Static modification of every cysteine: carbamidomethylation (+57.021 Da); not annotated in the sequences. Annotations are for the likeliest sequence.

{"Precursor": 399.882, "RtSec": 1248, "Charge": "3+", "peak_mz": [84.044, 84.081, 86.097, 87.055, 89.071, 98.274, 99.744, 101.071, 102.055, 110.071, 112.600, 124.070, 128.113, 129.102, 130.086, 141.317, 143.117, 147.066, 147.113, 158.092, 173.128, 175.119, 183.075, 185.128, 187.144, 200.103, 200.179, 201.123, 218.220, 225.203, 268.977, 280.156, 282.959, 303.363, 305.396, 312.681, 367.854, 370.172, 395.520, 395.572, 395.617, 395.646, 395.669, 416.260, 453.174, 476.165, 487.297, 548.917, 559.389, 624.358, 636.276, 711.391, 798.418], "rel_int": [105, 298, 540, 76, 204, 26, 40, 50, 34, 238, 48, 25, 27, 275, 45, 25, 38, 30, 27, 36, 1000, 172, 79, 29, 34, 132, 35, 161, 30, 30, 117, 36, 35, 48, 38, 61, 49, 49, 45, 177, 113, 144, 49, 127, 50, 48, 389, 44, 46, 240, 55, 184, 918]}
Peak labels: [(175.119, "y1 +R"), (416.260, "y4 +AAV"), (487.297, "y5 +A"), (624.358, "y6 +H"), (312.681, "y6^2+"), (711.391, "y7 +S"), (798.418, "y8 +S"), (201.123, "b2 +SL"), (158.092, "y1-NH3"), (173.128, "a2"), (185.128, "internal LA"), (200.103, "internal AQ"), (84.044, "Q-NH3 immonium"), (86.097, "L/I immonium"), (101.071, "Q immonium"), (110.071, "H immonium")]
Leading candidate: SLAQSSHAAAVR
Est. probability: 0.99
Modifications: none
Formula: C49H84N18O17
Calculated monoisotopic mass: 1196.6262 Da
Explained intensity: 63%
Bonds covered: 7 of 11
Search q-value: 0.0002
Precursor neutral mass: 1196.624 Da
Stretches of unproven order: S1-L2, A3-Q4, A9-V11

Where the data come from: The sample was sourced from Schistosoma mansoni. Recorded for this sample: material: esophageal fragment of adult worm; time: adult, 45 days after mouse infection. The proteins were cleaved with trypsin. Instrument of acquisition: Q Exactive HF.